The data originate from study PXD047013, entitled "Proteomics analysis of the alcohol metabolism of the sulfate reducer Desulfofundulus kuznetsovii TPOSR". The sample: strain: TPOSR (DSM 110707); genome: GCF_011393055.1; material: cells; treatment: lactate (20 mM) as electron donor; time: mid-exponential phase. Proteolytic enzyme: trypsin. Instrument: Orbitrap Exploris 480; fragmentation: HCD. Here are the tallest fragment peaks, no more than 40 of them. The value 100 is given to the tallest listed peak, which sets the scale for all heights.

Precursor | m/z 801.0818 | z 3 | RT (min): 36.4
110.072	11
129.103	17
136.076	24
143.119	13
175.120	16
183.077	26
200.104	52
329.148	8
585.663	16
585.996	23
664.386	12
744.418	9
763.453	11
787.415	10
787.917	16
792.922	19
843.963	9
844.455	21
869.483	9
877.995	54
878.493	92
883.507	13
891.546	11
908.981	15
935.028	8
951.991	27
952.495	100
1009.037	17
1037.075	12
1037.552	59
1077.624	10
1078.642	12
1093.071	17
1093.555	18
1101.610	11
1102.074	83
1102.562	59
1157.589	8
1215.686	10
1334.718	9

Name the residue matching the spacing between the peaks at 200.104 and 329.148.
A difference of 129.044 is observed; it matches glutamate (E), residue mass 129.043.

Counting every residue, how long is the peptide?
It contains 20 residues.

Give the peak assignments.
* 175.120 = y1 +R
* 664.386 = y5
* 763.453 = y6 +V
* 891.546 = y7 +K
* 1077.624 = y8 +W
* 787.415 = y12(2+)
* 843.963 = y13(2+) +L
* 951.991 = y15(2+) +SE
* 200.104 = b2 +AQ
* 329.148 = b3 +E
* 1093.071 = y18-NH3(2+)
* 183.077 = b2-NH3
* 110.072 = Imm-H
* 136.076 = Imm-Y
* 787.917 = y12(2+) 13C

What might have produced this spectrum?
1. AQEGISELTEEHWKVVNYLR (0.99)

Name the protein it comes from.
tRNA 2-thiouridine synthesizing protein E (SAMN02745219_00880, A0A1M6DA88, Desulfofundulus thermosubterraneus), residues 35 to 54.

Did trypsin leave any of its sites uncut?
n = 1; after K14.